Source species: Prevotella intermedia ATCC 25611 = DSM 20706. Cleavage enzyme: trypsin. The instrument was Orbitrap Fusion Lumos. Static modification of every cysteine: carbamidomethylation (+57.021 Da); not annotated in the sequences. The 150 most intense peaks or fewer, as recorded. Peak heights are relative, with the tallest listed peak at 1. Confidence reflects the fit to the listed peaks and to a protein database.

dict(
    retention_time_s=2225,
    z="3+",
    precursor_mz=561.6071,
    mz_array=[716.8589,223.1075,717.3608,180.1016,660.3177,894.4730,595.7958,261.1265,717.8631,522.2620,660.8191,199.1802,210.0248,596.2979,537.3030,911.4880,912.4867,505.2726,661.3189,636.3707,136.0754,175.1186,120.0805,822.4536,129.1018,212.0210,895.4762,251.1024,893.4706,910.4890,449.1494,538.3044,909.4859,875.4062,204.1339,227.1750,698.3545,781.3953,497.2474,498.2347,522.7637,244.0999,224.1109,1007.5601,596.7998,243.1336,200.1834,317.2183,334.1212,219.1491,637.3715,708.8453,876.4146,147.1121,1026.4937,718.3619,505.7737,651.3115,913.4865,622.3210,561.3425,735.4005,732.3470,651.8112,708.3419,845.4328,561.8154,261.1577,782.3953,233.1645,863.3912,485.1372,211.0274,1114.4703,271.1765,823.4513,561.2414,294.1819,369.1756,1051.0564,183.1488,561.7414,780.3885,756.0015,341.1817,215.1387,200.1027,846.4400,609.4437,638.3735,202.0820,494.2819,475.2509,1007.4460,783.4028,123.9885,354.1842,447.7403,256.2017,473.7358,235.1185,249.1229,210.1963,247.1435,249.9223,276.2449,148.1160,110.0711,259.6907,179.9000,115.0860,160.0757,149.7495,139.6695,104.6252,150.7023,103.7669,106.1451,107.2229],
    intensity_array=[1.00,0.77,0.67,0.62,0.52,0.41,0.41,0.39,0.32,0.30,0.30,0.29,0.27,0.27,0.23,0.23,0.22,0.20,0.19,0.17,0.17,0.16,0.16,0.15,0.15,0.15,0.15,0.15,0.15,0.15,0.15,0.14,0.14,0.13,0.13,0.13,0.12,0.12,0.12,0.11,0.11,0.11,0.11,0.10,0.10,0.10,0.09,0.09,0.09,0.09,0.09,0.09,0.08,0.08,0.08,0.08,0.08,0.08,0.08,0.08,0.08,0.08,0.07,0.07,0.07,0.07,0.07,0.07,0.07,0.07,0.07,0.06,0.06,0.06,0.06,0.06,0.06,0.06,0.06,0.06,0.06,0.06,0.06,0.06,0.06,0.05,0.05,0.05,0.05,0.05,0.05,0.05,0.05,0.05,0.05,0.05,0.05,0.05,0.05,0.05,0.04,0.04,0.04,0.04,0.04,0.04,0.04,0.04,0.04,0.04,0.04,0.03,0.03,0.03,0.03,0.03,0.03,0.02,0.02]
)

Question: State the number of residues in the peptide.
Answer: Peptide length = 12 residues.

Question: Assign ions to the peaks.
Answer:
175.12  y1+ +R
494.28  y3+ +YR
473.74  y6++ +HWE
522.26  y7++ +P
595.80  y8++ +F
660.32  y9++ +E
716.86  y10++ +I
251.10  b2+ +SY
1026.49  y7-NH3+
651.31  y9-H2O++
708.34  y10-NH3++
223.11  a2+
110.07  imm H
120.08  imm F
136.08  imm Y
224.11  a2+ isotope
522.76  y7++ isotope
596.30  y8++ isotope
596.80  y8++ 2nd isotope
651.81  y9-H2O++ isotope
660.82  y9++ isotope
661.32  y9++ 2nd isotope
708.85  y10-NH3++ isotope
717.36  y10++ isotope
717.86  y10++ 2nd isotope
718.36  y10++ 3rd isotope

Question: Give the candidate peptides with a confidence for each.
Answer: SYIEFPHWEYRR
Certainty: 99%
Not ruled out: none in contention

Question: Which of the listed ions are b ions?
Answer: b2.

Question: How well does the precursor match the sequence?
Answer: By calculation the m/z is 561.6073, which means an error of -0.4 ppm.

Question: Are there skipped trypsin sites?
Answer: Total missed: 1 (after R11).

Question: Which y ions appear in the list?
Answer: y1, y3, y6, y7, y8, y9 and y10.